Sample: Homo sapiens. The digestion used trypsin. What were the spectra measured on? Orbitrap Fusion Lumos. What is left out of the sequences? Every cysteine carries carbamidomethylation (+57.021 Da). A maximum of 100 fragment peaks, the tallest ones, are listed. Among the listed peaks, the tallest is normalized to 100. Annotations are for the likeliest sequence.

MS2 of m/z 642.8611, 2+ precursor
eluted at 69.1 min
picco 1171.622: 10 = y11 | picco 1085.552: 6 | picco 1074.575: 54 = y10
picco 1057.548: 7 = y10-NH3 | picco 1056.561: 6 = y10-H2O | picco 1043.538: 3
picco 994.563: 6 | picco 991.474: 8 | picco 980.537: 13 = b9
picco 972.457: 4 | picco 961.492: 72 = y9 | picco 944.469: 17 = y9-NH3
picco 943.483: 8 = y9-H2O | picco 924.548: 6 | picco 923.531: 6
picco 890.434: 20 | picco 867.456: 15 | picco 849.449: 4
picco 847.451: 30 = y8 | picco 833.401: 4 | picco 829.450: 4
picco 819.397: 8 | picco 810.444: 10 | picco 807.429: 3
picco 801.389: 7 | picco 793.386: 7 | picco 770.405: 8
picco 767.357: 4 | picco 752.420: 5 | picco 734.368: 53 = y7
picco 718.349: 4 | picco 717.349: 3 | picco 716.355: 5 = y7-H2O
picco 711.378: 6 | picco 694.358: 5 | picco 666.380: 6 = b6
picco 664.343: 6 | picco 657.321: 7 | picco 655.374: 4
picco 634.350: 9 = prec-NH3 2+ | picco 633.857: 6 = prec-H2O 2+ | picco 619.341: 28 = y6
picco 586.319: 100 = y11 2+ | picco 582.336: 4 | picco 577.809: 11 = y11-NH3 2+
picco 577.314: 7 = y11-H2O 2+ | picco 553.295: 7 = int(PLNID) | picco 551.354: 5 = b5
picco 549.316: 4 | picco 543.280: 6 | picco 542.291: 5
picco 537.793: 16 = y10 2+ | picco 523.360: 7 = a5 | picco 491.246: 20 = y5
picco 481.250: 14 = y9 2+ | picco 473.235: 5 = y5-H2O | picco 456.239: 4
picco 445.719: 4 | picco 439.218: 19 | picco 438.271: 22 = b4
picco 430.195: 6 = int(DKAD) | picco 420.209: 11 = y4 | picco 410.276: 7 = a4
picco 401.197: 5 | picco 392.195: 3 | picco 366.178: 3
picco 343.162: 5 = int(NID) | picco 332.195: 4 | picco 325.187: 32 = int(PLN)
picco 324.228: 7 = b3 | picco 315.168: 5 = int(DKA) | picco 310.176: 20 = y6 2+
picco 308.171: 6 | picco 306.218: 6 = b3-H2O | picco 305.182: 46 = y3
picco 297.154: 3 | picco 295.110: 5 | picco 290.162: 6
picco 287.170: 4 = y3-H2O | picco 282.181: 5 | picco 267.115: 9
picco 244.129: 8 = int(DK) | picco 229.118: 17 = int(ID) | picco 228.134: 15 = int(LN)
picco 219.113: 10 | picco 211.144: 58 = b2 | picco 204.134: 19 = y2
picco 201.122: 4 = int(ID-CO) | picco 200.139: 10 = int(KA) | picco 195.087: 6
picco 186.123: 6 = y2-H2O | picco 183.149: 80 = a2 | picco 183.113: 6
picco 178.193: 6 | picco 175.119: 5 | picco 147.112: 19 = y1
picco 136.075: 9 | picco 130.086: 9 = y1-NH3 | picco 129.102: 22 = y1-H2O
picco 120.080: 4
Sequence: LPLNIDKADTGK (99%)
Mods: none; Elemental formula: C56H97N15O19; Theoretical neutral mass: 1283.7085 Da; Precursor error: -0.7 ppm; Matched intensity: 75%; Backbone bonds with an ion: 11 of 11; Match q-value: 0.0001; Organism: Homo sapiens; Precursor neutral mass: 1283.708 Da; Peptide ends: one end was not made by the enzyme; Order not fixed by the main ion series: none